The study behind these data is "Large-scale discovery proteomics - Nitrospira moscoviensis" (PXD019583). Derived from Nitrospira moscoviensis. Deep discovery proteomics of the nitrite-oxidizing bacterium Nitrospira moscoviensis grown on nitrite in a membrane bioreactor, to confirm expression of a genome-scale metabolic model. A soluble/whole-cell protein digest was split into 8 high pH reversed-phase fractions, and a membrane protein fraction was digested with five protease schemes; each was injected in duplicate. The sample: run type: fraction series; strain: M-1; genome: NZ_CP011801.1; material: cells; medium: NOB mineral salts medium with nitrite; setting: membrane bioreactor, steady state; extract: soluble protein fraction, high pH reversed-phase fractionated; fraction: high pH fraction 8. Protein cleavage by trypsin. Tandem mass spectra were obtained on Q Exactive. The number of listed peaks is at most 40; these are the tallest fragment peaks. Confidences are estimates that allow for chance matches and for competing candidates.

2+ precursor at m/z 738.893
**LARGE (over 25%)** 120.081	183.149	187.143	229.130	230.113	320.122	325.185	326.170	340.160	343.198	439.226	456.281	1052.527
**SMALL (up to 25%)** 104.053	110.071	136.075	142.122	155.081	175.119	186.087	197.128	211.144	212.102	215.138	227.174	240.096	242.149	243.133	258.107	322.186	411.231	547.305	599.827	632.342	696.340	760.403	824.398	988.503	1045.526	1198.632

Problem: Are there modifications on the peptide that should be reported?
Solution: Yes, it has oxidation on M9.

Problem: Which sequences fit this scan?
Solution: ITPLDIQQM[Oxidation]VFR (99%)

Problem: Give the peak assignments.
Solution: [(104.053, "imm. M"), (120.081, "imm. F"), (175.119, "y1"), (187.143, "a2"), (197.128, "b2-H2O"), (215.138, "b2"), (322.186, "y2"), (326.170, "internal PLD"), (696.340, "y5"), (760.403, "y6-CH4SO"), (824.398, "y6"), (1052.527, "y8")]

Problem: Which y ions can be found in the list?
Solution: y1, y2, y5, y6 and y8.

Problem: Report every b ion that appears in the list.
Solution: b2.

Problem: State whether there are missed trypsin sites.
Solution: None.

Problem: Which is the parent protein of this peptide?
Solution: Putative Cell division protein DivIVA (NITMOv2_0633, A0A0K2G888), residues 7 to 18.